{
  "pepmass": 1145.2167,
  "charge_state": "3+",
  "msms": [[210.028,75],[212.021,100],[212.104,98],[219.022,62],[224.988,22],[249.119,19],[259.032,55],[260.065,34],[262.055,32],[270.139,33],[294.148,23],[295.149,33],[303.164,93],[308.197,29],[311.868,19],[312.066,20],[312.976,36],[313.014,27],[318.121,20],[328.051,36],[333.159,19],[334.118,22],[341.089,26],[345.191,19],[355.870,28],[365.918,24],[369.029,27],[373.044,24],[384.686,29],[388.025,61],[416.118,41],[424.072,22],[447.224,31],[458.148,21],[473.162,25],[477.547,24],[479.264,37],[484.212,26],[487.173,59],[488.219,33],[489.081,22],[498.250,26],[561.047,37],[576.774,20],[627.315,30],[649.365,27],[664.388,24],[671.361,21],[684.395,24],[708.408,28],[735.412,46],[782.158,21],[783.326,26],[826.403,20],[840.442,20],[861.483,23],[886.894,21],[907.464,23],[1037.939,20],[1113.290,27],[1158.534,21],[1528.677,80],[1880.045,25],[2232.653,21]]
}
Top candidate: HINSVLAGDQDIGDLLPFPTDTFQLFDEC[+57.0215]R, probability 60%
Measured neutral mass: 3432.628 Da
Peak labels: 318.121 is y2-NH3, 484.212 is y7(2+), 664.388 is b6, 735.412 is b7, 886.894 is y14(2+), 907.464 is b9, 1528.677 is y12

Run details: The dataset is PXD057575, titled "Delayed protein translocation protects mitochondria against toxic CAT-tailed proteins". The material is from Saccharomyces cerevisiae. Recorded for this sample: material: cells; treatment: GFP-Trap pull-down of NS-mtGFP; medium: SLac-Ura with 0.5% galactose; time: 20 h growth; extract: on-bead tryptic digest. Enzymatic digestion was performed using trypsin. The experiment used impact II as its mass spectrometer. The peak lists were processed by MaxQuant, which moves fragments of known charge to their 1+ m/z.